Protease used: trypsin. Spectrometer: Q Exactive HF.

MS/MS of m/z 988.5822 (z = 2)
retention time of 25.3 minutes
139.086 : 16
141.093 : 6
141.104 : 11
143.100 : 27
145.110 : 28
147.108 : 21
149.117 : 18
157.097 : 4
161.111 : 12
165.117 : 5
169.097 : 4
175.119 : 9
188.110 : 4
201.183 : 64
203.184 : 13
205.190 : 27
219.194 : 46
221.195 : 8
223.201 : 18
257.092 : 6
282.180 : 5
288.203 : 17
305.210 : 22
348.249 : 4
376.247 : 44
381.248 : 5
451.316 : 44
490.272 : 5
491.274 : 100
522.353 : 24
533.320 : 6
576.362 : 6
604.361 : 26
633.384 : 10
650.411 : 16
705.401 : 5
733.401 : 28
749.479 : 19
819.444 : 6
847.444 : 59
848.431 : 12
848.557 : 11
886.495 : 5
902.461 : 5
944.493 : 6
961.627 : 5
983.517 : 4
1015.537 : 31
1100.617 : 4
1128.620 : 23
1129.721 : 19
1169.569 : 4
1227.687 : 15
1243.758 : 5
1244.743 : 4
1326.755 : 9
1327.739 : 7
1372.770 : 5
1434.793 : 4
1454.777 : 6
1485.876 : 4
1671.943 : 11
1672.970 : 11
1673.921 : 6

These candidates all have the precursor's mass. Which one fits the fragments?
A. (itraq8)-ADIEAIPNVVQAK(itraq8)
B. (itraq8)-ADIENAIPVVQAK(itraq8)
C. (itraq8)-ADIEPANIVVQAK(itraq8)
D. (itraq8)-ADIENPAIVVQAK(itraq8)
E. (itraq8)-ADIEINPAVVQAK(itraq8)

Answer: D
b and y ions matched to peaks: 14 for A, 16 for B, 16 for C, 19 for D and 14 for E.

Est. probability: 0.99
Peak assignments: 451.316: y1, 522.353: y2, 650.411: y3, 749.479: y4, 848.557: y5, 961.627: y6, 1129.721: y8, 1243.758: y9, 1485.876: y11, 376.247: b1, 491.274: b2, 604.361: b3, 733.401: b4, 847.444: b5, 944.493: b6, 1015.537: b7, 1128.620: b8, 1227.687: b9, 1326.755: b10, 633.384: y3-NH3, 348.249: a1, 576.362: a3, 705.401: a4, 819.444: a5, 1100.617: a8, 169.097: internal-PA, 282.180: internal-PAI, 381.248: internal-PAIV, 305.210: tag ion